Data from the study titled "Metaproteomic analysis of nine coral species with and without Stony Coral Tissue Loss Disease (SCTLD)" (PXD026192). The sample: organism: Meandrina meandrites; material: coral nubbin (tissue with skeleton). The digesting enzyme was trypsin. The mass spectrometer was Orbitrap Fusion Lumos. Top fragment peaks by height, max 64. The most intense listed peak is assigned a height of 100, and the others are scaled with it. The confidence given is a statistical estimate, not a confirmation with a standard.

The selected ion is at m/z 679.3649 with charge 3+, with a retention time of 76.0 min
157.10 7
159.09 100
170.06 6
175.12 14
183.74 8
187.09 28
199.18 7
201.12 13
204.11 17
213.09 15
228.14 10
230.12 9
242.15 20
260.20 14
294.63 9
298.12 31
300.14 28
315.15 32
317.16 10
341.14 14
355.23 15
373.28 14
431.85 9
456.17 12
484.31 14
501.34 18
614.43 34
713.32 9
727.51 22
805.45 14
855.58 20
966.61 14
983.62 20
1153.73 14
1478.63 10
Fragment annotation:
y2 +LK	260.20
y3 +L	373.28
y4 +Q	501.34
y5 +I	614.43
y6 +I	727.51
y7 +Q	855.58
y8 +Q	983.62
y10 +GL	1153.73
b2 +(ac)-AW	300.14
y4-17	484.31
y8-17	966.61
int. PD	213.09
int. LQ	242.15
int. WQ	315.15
int. QPD	341.14
int. QII	355.23
int. PDQD	456.17
immonium W	159.09
Possible identities:
1) (ac)-AWQPDQDGLQQIIQLLK (99%)
Modified residues: acetylation on the N-terminus
Error: -0.5 ppm
Matched intensity: 66%
Backbone bonds with an ion: 9 of 16
Order not shown by the fragments: A1-W2, Q3-D7, G8-L9, L16-K17